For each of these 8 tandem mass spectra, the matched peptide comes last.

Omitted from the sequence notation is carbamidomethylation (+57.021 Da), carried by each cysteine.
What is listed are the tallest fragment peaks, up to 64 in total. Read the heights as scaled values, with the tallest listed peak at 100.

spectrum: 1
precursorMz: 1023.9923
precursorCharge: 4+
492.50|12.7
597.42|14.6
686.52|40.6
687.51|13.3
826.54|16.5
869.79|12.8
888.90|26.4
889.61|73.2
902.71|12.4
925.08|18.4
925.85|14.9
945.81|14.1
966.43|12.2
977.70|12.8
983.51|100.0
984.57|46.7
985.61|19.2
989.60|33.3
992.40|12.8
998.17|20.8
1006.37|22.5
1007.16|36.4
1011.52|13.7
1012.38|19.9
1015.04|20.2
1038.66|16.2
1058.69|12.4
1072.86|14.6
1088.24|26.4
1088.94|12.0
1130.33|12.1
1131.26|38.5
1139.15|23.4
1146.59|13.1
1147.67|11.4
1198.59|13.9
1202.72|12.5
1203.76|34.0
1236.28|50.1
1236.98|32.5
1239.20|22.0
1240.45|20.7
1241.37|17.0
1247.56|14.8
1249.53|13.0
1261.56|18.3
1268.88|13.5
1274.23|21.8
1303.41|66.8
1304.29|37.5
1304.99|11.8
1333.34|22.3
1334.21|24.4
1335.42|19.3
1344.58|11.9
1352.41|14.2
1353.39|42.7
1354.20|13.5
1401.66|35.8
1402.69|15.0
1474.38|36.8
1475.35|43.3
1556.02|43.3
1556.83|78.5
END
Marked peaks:
m/z 686.52: y6
m/z 983.51: y9 +PSI
m/z 492.50: y9^2
m/z 1146.59: y10 +Y
m/z 1261.56: y11 +D
m/z 1038.66: y27^3
m/z 597.42: b6
m/z 925.08: b18^2
m/z 1006.37: b19^2 +Y
m/z 1088.24: b20^2 +Y
m/z 1303.41: b24^2
m/z 1474.38: b27^2 +VQD
m/z 1556.02: b28^2 +Y
m/z 687.51: y6 iso1
m/z 984.57: y9 iso1
m/z 1147.67: y10 iso1
Top candidate: LAGILEPNDGTCHLNGEGYYTEAEVQDYPSIGQIIQK
How sure: 0.90
Explained intensity: 31% | Backbone bonds with an ion: 10 of 36 | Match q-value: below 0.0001 | Observed mass: 4091.940 Da

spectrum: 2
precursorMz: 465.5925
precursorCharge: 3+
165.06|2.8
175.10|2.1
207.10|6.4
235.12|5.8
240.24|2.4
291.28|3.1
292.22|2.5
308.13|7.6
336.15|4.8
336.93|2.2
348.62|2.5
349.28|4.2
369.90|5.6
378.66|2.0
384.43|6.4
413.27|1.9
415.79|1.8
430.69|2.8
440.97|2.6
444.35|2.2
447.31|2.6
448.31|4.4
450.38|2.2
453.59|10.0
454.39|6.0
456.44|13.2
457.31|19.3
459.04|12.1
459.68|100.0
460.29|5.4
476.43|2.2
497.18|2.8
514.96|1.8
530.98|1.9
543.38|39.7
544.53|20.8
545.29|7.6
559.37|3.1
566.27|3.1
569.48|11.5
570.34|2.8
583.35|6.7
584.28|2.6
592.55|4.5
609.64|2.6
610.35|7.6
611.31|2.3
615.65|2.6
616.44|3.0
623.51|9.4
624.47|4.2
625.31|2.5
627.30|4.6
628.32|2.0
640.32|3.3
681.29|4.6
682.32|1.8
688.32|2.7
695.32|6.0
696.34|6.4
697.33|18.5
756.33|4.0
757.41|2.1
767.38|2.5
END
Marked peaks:
m/z 583.35: y5
m/z 696.34: y6 +I
m/z 767.38: y7 +A
m/z 569.48: y11^2
m/z 444.35: b4
m/z 459.68: prec-H2O^3
m/z 584.28: y5 iso1
Top candidate: EKGEALAIEHGIK
How sure: 0.99
Explained intensity: 29% | Backbone bonds with an ion: 5 of 12 | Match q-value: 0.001 | Observed mass: 1393.756 Da

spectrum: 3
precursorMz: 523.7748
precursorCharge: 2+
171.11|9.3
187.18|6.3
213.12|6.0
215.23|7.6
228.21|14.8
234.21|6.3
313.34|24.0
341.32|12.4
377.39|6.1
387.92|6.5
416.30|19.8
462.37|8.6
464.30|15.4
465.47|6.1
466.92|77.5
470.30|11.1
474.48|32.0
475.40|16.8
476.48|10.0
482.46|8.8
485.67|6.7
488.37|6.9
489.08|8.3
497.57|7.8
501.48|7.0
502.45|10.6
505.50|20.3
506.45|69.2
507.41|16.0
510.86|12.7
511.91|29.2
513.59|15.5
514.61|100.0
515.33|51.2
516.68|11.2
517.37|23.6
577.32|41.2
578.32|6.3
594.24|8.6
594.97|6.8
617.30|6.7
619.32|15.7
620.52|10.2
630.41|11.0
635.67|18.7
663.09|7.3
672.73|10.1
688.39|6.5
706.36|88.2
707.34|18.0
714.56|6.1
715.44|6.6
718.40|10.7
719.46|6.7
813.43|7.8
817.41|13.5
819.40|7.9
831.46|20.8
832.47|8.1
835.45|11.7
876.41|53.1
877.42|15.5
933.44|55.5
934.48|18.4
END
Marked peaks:
m/z 234.21: y2 +SK
m/z 462.37: y4 +EV
m/z 577.32: y5 +D
m/z 706.36: y6 +E
m/z 819.40: y7 +L
m/z 876.41: y8 +G
m/z 933.44: y9 +G
m/z 171.11: b2 +IG
m/z 228.21: b3 +G
m/z 341.32: b4 +L
m/z 470.30: b5 +E
m/z 813.43: b8 +DEV
m/z 688.39: y6-H2O
m/z 313.34: a4
m/z 514.61: prec-H2O^2
m/z 578.32: y5 iso1
m/z 707.34: y6 iso1
m/z 877.42: y8 iso1
m/z 934.48: y9 iso1
Top candidate: IGGLEDEVSK
How sure: 0.90
Explained intensity: 42% | Backbone bonds with an ion: 7 of 9 | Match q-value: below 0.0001 | Observed mass: 1045.535 Da

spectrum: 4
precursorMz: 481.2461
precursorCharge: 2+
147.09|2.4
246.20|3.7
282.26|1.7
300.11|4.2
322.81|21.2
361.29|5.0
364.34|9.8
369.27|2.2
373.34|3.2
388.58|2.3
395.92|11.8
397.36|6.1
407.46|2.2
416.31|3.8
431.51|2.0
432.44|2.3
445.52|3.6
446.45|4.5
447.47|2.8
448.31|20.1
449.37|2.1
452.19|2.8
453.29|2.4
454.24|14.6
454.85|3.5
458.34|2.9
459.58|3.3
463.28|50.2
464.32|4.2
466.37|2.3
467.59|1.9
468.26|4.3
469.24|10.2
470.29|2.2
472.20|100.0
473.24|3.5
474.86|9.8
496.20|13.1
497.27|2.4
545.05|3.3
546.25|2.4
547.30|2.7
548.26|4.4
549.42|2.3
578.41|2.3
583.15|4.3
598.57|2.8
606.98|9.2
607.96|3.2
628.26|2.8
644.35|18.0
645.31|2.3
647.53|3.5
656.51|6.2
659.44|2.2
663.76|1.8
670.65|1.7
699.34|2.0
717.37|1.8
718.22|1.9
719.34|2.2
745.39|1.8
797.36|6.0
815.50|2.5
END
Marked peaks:
m/z 147.09: y1 +K
m/z 246.20: y2 +V
m/z 361.29: y3 +D
m/z 448.31: y4 +S
m/z 547.30: y5 +V
m/z 644.35: y6 +P
m/z 322.81: y6^2
m/z 364.34: y7-H2O^2
m/z 300.11: b3-H2O
m/z 496.20: b5-H2O
m/z 797.36: b8-H2O
m/z 472.20: prec-H2O^2
m/z 449.37: y4 iso1
m/z 497.27: b5-H2O iso1
m/z 645.31: y6 iso1
Top candidate: ESTPVSDVK
How sure: 0.99
Explained intensity: 48% | Backbone bonds with an ion: 6 of 8 | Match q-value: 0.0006 | Observed mass: 960.478 Da

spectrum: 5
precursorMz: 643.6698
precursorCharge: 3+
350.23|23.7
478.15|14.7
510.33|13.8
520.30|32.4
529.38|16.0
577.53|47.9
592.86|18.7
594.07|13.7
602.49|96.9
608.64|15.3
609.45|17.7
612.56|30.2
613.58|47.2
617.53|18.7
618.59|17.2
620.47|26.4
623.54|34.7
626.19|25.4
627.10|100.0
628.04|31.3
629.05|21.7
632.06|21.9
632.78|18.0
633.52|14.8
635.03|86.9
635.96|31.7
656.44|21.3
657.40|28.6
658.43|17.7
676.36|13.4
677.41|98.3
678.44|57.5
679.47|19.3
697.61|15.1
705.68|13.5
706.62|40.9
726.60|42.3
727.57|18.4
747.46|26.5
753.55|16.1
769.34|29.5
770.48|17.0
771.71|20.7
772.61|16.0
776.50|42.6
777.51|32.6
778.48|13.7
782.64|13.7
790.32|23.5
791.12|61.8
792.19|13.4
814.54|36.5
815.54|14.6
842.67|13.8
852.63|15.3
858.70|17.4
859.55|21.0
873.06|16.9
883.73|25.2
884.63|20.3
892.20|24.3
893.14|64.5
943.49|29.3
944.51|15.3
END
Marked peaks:
m/z 620.47: y5
m/z 677.41: y6 +G
m/z 776.50: y7 +V
m/z 510.33: y10^2 +GGE
m/z 726.60: y14^2
m/z 883.73: y16^2 +WK
m/z 350.23: b2 +YW
m/z 478.15: b3 +K
m/z 577.53: b10^2
m/z 627.10: b11^2 +V
m/z 842.67: b15^2
m/z 892.20: b16^2 +V
Top candidate: YWKPSTFGGEVGFNIVK
How sure: 0.99
Explained intensity: 25% | Backbone bonds with an ion: 9 of 16 | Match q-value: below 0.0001 | Observed mass: 1927.988 Da

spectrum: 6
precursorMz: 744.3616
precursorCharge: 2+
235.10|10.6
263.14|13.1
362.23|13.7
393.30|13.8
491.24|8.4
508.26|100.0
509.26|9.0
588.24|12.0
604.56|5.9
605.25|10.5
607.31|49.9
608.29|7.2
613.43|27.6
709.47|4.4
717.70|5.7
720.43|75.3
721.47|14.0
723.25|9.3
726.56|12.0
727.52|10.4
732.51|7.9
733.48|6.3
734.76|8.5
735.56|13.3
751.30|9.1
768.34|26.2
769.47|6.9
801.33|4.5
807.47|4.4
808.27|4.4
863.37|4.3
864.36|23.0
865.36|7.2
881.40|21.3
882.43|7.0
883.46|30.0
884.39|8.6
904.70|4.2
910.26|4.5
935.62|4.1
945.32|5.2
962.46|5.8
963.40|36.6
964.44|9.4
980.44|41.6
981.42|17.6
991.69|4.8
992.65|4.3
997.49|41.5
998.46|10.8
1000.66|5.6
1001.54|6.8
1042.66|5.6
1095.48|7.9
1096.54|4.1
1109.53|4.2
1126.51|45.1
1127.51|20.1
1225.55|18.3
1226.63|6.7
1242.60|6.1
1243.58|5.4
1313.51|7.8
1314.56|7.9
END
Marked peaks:
m/z 393.30: y3 +FAR
m/z 508.26: y4 +D
m/z 607.31: y5 +V
m/z 720.43: y6 +L
m/z 883.46: y7 +Y
m/z 997.49: y8 +N
m/z 1126.51: y9 +E
m/z 613.43: y10^2 +V
m/z 263.14: b2 +DF
m/z 362.23: b3 +V
m/z 491.24: b4 +E
m/z 605.25: b5 +N
m/z 768.34: b6 +Y
m/z 881.40: b7 +L
m/z 980.44: b8 +V
m/z 1095.48: b9 +D
m/z 1242.60: b10 +F
m/z 1313.51: b11 +A
m/z 1109.53: y9-NH3
m/z 588.24: b5-NH3
m/z 751.30: b6-NH3
m/z 863.37: b7-H2O
m/z 864.36: b7-NH3
m/z 962.46: b8-H2O
m/z 963.40: b8-NH3
m/z 235.10: a2
m/z 1225.55: y10 or b10-NH3
m/z 735.56: prec-H2O^2
m/z 509.26: y4 iso1
m/z 608.29: y5 iso1
m/z 721.47: y6 iso1
m/z 769.47: b6 iso1
m/z 882.43: b7 iso1
m/z 884.39: y7 iso1
m/z 964.44: b8-NH3 iso1
m/z 981.42: b8 iso1
m/z 998.46: y8 iso1
m/z 1096.54: b9 iso1
m/z 1127.51: y9 iso1
m/z 1243.58: b10 iso1
m/z 1314.56: b11 iso1
Top candidate: DFVENYLVDFAR
How sure: 0.99
Explained intensity: 85% | Backbone bonds with an ion: 10 of 11 | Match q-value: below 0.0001 | Protein's organism: Magallana gigas | Observed mass: 1486.709 Da

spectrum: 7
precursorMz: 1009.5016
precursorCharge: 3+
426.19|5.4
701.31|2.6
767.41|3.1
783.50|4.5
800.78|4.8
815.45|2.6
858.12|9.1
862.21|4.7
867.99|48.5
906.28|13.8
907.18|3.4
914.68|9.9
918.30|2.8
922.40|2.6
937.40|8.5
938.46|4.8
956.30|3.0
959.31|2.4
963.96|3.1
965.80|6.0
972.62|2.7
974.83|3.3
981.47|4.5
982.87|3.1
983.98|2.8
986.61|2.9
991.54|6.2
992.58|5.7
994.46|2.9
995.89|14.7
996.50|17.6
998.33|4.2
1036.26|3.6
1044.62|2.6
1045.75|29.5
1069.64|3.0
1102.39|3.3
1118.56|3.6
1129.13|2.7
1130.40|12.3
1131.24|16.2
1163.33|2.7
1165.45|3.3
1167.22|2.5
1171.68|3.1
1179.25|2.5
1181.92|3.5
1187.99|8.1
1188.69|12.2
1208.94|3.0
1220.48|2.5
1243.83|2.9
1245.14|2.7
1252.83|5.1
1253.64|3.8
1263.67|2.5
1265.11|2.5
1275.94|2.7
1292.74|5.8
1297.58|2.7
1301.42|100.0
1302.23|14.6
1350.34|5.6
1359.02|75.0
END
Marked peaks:
m/z 701.31: y5
m/z 815.45: y6 +N
m/z 1171.68: y9 +KDL
m/z 858.12: y14^2
m/z 914.68: y15^2 +L
m/z 996.50: y16^2 +Y
m/z 1045.75: y17^2 +V
m/z 1130.40: y19^2 +GI
m/z 1187.99: y20^2 +D
m/z 1252.83: y21^2 +E
m/z 1301.42: y22^2 +P
m/z 867.99: y22^3
m/z 1359.02: y23^2 +D
m/z 426.19: b3 +FYD
m/z 767.41: b6 +PED
m/z 937.40: b8 +GI
m/z 906.28: y23^3 or y15-NH3^2
m/z 938.46: b8 iso1
Top candidate: FYDPEDGIVYLDSNNIKDLNVQWLR
How sure: 0.99
Explained intensity: 64% | Backbone bonds with an ion: 12 of 24 | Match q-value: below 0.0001 | Observed mass: 3025.483 Da

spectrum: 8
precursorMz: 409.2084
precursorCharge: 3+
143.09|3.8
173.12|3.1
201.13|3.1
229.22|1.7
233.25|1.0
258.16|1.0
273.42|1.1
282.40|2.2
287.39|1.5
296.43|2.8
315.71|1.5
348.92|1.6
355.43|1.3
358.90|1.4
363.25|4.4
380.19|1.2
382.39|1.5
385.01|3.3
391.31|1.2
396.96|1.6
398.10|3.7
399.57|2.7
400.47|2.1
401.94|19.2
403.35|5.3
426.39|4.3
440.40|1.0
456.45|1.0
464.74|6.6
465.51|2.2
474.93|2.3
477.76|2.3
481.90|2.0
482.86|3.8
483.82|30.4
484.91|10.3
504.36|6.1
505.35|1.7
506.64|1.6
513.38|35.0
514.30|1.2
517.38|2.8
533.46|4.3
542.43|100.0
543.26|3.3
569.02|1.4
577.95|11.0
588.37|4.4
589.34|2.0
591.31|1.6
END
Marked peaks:
m/z 542.43: y9^2
m/z 577.95: y10^2 +A
m/z 143.09: b2 +AA
m/z 401.94: b5 +DGS
m/z 588.37: b6 +W
m/z 589.34: b6 iso1
Top candidate: AADGSWQVVHR
How sure: 0.95
Explained intensity: 44% | Backbone bonds with an ion: 4 of 10 | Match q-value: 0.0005 | Observed mass: 1224.603 Da

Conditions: Sample species: Magallana gigas. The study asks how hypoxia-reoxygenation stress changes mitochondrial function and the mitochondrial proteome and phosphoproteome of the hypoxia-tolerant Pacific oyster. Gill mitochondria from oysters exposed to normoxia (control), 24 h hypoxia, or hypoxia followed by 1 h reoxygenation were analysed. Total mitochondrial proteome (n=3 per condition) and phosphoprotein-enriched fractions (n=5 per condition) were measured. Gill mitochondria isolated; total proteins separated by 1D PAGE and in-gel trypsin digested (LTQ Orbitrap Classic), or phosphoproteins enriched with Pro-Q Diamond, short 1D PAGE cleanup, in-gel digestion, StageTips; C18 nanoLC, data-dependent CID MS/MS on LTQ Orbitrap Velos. The proteins were cleaved with trypsin. Fragment tolerance: 0.5 m/z.